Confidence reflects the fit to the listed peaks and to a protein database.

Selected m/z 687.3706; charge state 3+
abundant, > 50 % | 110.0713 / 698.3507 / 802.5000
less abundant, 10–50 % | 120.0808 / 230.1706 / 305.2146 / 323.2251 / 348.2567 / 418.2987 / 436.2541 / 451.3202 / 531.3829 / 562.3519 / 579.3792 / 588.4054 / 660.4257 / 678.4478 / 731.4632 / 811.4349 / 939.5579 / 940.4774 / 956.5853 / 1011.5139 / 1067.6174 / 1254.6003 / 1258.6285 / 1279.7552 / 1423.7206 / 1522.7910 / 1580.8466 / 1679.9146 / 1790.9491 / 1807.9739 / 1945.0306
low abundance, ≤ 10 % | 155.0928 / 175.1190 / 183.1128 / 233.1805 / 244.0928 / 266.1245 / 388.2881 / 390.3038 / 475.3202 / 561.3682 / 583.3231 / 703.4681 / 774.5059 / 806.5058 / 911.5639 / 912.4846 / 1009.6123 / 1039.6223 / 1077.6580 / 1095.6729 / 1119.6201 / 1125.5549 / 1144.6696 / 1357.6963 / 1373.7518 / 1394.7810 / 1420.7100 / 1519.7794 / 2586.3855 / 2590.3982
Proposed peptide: (tmtpro)-MFDLEANEQVQK(tmtpro) (0.99)
Modifications: a TMTpro tag on the N-terminus and a TMTpro tag on K12
Formula: C78[13C]14H148N18[15N]4O28S
Calculated monoisotopic mass: 2059.0905 Da
Matched intensity: 34%
Protein's organism: Rattus norvegicus
Measured neutral mass: 2059.090 Da
Annotation:
b(3): 698.3507
b(5): 940.4774
y(1): 451.3202
b(4): 811.4349
y(2): 579.3792
y(3): 678.4478
b(6): 1011.5139
y(2)-NH3: 562.3519
tag ion: 305.2146
b(8): 1254.6003
imm. F: 120.0808
b(1): 436.2541
y(2)-H2O: 561.3682
b(7): 1125.5549
b(2): 583.3231
a(5): 912.4846
y(4): 806.5058

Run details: Sample source (organism): Rattus norvegicus. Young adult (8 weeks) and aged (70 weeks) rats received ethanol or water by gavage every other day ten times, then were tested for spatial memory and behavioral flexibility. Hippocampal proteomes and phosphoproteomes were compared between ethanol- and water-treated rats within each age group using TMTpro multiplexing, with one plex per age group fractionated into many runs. Experimental condition: material: hippocampus; time: aged (70 weeks old at start); tmt mix: ethanol gavage and water gavage rats; fraction: 2. Digested with trypsin. Recorded on Q Exactive HF.